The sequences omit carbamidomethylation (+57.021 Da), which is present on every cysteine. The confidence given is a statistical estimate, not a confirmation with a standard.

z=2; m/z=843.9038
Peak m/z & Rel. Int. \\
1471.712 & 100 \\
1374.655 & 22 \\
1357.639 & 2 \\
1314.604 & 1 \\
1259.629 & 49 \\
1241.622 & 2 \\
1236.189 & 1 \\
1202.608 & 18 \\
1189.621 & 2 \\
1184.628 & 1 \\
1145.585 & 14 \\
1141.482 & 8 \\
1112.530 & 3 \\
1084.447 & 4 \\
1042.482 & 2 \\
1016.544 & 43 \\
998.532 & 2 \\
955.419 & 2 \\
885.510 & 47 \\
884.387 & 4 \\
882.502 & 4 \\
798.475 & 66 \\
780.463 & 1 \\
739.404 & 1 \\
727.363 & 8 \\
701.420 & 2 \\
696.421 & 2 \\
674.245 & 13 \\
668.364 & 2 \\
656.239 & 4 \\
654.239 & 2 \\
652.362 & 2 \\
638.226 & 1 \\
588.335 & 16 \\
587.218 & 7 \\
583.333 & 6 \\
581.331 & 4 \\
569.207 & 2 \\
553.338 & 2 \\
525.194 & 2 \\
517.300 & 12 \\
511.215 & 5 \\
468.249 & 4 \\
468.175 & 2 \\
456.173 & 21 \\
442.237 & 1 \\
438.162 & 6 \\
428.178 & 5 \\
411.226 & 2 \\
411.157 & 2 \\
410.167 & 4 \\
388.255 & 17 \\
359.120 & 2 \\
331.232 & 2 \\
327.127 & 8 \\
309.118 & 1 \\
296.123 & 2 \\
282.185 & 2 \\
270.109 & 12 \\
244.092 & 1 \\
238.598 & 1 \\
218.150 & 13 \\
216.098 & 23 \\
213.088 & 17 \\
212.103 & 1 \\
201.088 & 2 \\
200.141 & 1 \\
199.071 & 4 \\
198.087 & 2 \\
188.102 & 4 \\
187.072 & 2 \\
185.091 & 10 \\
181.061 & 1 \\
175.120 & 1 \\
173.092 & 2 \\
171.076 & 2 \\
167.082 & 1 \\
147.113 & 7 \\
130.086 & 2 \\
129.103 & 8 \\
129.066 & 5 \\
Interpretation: TNPDGGEMSPLAEGLAK (prob. 99%)
Modified residues: none; Chemical formula: C70H115N19O27S; Calculated mass: 1685.7931 Da; Precursor error: -0.0 ppm; Matched intensity: 84%; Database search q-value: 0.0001; Protein: Tetratricopeptide repeat protein 4-like (LOC113494185, A0A7E5VIU9); Protein positions: 63-79; Protein's organism: Trichoplusia ni; Measured neutral mass: 1685.793 Da; Stretches of unproven order: T1-N2
Interpreted peaks: y1-H2O+ at 129.103, y1-NH3+ at 130.086, y1+ at 147.113, internal SP-H2O at 167.082, internal AE-CO at 173.092, internal SP at 185.091, internal GE at 187.072, a2+ at 188.102, b2-H2O+ at 198.087, b2-NH3+ at 199.071, y2-H2O+ at 200.141, internal AE at 201.088, internal NP at 212.103, internal PD at 213.088, b2+ at 216.098, y2+ at 218.150, internal GGE at 244.092, internal PDG at 270.109, b3-NH3+ at 296.123, y3+ at 331.232, internal DGGE at 359.120, y4+ at 388.255, b4-H2O+ at 410.167, internal PLAE at 411.226, b4+ at 428.178, internal PDGGE at 456.173, b5-NH3+ at 468.175, internal PLAEG at 468.249, y5+ at 517.300, b6-NH3+ at 525.194, internal PLAEGL at 581.331, internal PDGGEM at 587.218, y6+ at 588.335, b7-NH3+ at 654.239, y7+ at 701.420, y8-H2O+ at 780.463, y8+ at 798.475, y9+ at 885.510, y10-H2O+ at 998.532, y10+ at 1016.544, y11+ at 1145.585, y12+ at 1202.608, y13-H2O+ at 1241.622, y13+ at 1259.629, y14-NH3+ at 1357.639, y14+ at 1374.655, y15+ at 1471.712

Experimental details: The study covers Spodoptera frugiperda and Trichoplusia ni. Experimental condition: strain: High Five; material: cells; extract: tryptic peptides, high pH reversed-phase prefractionated; method: MaxQuant Andromeda peak list, HCD FTMS. The proteins underwent trypsin digestion. Multiply charged fragments may be listed at their singly charged m/z, since the data were charge-deconvoluted.